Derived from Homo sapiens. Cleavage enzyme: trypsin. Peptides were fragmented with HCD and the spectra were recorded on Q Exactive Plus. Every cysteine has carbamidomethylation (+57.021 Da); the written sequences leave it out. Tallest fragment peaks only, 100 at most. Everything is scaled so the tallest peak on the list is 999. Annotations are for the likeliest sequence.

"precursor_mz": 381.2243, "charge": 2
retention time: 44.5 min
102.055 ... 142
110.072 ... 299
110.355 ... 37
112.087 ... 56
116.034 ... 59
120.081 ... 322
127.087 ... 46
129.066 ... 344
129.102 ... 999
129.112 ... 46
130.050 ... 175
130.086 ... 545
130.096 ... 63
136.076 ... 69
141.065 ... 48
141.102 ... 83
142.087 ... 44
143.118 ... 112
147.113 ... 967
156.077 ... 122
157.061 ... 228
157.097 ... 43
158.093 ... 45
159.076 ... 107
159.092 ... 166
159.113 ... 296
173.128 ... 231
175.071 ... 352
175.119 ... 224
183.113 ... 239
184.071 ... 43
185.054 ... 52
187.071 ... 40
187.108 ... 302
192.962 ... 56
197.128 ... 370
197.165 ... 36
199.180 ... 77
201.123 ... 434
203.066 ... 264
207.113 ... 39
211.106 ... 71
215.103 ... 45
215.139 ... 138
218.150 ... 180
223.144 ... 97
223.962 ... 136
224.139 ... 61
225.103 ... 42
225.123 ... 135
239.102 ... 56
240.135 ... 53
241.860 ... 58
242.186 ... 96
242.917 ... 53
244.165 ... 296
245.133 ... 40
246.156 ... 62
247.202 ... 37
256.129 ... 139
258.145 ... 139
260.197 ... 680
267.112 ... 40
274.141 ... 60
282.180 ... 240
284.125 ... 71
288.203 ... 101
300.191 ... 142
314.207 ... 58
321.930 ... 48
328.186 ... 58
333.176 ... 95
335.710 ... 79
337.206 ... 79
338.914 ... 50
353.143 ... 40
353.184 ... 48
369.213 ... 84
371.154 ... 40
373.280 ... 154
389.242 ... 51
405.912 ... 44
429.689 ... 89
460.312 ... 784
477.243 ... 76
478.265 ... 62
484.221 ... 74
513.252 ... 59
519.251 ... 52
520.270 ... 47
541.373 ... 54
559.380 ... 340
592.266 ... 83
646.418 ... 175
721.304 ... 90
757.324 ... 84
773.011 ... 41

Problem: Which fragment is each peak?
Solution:
y(1)	147.113
y(2)	260.197
y(3)	373.280
y(4)	460.312
y(5)	559.380
y(6)	646.418
b(2)	203.066
y(1)-H2O	129.102
y(1)-NH3	130.086
y(2)-H2O	242.186
y(5)-H2O	541.373
b(2)-H2O	185.054
b(3)-H2O	284.125
b(4)-H2O	371.154
a(2)	175.071
a(3)	274.141
internal VSL-H2O	282.180
internal VSL	300.191
internal SLL	314.207

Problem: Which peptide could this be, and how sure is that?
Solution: DSVSLLK
Certainty: confident
Other contenders: none in contention

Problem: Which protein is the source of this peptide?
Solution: Ankyrin repeat domain-containing protein 26 (ANKRD26, Q9UPS8), residues 721 to 727.

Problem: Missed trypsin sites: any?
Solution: None.